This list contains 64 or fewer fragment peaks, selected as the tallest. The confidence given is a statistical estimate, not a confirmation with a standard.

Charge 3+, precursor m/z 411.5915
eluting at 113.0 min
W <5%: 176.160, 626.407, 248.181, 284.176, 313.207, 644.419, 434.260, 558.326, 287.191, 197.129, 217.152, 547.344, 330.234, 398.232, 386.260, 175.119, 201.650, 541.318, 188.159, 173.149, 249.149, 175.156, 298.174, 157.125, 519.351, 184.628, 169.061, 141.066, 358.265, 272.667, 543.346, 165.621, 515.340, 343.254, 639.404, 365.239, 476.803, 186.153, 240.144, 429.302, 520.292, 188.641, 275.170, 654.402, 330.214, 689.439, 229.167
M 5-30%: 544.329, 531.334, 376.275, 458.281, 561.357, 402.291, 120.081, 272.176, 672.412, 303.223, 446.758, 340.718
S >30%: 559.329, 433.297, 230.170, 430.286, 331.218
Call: [TMT6plex]-TVELQGK[TMT6plex]
Confidence: 95%
Competing matches: none found
Chemical formula: C49[13C]8H99N11[15N]2O16 | Monoisotopic mass: 1231.7542 Da | Mass error: -1.2 ppm | Bonds covered: 6 of 6 | From protein: Ras-related protein Rab-10 (RAB10, P61026) | Species: Homo sapiens | Precursor neutral mass: 1231.753 Da | Order taken from the database: none
Assignments: 376.275 y1, 188.641 y1++, 433.297 y2, 217.152 y2++, 561.357 y3, 331.218 b1, 430.286 b2, 559.329 b3, 672.412 b4, 358.265 y1-H2O, 543.346 y3-H2O, 544.329 y3-NH3, 272.667 y3-NH3++, 541.318 b3-H2O, 654.402 b4-H2O, 303.223 a1, 402.291 a2, 531.334 a3, 644.419 a4, 230.170 cleaved tag

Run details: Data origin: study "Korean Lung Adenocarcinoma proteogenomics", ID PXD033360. Species of origin: Homo sapiens. The sample: material: lung tissue; clinical group: never-smoker lung adenocarcinoma without EGFR or ALK alteration; extract: tryptic peptides, high-pH reversed-phase fraction, global proteome; fraction: 22. The digesting enzyme was trypsin. Fragmentation: HCD; instrument: Q Exactive.